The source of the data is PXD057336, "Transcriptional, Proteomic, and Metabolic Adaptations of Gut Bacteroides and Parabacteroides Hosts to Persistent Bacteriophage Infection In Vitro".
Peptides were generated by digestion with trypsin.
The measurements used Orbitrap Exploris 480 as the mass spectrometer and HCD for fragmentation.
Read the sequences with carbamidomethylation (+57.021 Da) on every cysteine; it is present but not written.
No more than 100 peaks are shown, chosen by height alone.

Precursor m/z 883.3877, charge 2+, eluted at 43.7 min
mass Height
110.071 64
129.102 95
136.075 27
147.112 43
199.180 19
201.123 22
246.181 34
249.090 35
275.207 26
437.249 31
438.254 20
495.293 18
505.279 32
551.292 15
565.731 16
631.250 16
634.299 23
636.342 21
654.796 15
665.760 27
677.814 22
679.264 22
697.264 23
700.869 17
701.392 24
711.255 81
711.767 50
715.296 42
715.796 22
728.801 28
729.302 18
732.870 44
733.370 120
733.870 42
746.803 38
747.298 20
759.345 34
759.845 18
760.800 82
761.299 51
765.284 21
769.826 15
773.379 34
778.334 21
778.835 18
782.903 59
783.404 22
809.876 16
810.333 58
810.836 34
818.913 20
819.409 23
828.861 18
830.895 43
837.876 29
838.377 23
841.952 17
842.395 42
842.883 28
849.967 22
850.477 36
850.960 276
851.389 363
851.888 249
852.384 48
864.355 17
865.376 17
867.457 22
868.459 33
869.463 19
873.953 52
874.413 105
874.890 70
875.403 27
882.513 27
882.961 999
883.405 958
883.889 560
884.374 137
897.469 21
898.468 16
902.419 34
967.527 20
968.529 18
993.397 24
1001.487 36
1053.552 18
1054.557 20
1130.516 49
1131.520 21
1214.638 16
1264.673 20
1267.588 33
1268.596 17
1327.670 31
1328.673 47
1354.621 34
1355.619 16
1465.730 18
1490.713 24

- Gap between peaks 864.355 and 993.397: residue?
  The gap equals 129.042 and corresponds to glutamate (E), which has a residue mass of 129.043.

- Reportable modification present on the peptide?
  Yes, the following: oxidation on M1.

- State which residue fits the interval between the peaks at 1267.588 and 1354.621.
  That is a gap of 87.033, so it matches serine (S) (residue mass 87.032).

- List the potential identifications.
  1. M[Oxidation]TYSHEVEHMCVVK [99%]

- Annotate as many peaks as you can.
  147.112 -> y1 +K, 246.181 -> y2 +V, 505.279 -> y4 +CV, 773.379 -> y6 +HM, 902.419 -> y7 +E, 1001.487 -> y8 +V, 1267.588 -> y10 +HE, 634.299 -> y10++, 1354.621 -> y11 +S, 677.814 -> y11++, 759.345 -> y12++ +Y, 809.876 -> y13++ +T, 249.090 -> b2 +M[Oxidation]T, 765.284 -> b6, 864.355 -> b7 +V, 993.397 -> b8 +E, 565.731 -> b9++ +H, 631.250 -> b10++ +M, 760.800 -> b12++ +CV, 810.333 -> b13++ +V, 129.102 -> y1-H2O, 851.389 -> precursor-CH4SO++, 110.071 -> Imm-H, 136.075 -> Imm-Y, 759.845 -> y12++ isotope, 761.299 -> b12++ isotope, 810.836 -> b13++ isotope, 851.888 -> precursor-CH4SO++ isotope, 852.384 -> precursor-CH4SO++ 2nd isotope, 1268.596 -> y10 isotope, 1355.619 -> y11 isotope
Apparently also in the isolation window: SLVHNM[Oxidation]VVGVSEGYKK [z=2] - 201.123 -> b2, 275.207 -> y2, 437.249 -> b4, 495.293 -> y4, 551.292 -> b5, 867.457 -> y8